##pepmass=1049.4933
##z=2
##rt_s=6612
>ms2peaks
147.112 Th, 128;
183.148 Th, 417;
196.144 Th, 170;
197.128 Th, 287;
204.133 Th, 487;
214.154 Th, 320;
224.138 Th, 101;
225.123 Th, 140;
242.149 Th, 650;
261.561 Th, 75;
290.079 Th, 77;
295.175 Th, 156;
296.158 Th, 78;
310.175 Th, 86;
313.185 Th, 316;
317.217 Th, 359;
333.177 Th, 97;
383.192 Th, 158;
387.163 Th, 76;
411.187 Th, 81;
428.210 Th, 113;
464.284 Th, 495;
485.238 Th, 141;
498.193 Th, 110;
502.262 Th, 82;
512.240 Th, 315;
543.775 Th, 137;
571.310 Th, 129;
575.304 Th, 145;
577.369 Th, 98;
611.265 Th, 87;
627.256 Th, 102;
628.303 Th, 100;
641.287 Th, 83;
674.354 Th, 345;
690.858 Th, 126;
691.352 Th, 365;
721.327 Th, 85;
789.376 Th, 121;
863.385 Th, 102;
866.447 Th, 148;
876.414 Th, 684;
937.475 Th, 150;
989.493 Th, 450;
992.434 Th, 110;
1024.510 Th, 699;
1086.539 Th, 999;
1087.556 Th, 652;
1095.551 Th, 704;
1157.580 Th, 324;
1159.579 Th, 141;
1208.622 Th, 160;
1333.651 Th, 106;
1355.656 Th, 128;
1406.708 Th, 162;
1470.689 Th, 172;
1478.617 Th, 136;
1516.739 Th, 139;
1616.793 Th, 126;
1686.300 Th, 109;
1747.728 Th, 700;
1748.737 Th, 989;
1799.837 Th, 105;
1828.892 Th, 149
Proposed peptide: IQGSNQDM[+15.9949]LASAC[+57.0215]ELFLGK
Est. probability: 90%
Molecular formula: C88H144N24O31S2; Share of listed intensity explained: 33%; From protein: FLOT (MEDL_56872, A0A8S3UFP1); Protein positions: 68-86; Protein's organism: Mytilus edulis; Stretches of unproven order: I1-Q2, S4-Q6, C13-E14
Peaks accounted for:
147.112	y1+
204.133	y2+
214.154	a2+
224.138	b2-H2O+
225.123	b2-NH3+
242.149	b2+
317.217	y3+
387.163	int. QGSN
464.284	y4+
577.369	y5+
628.303	b6+
866.447	y7+
937.475	y8+
1024.510	y9+
1095.551	y10+
1208.622	y11+
1355.656	y12+
1470.689	y13+
1799.837	y16+

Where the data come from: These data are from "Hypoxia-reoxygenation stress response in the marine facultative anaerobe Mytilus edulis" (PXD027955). The sample material stems from Mytilus edulis. Digestive gland mitochondria; Pro-Q Diamond phosphoprotein enrichment; short SDS-PAGE, in-gel reduction, alkylation, trypsin digestion, StageTip cleanup; nano-LC reversed phase ESI-MS/MS on Q Exactive Plus, label-free. Recorded for this sample: material: digestive gland mitochondria; extract: phosphoprotein enrichment; treatment: hypoxia-reoxygenation (10 min anoxia, 15 min reoxygenation). The sample was digested using trypsin.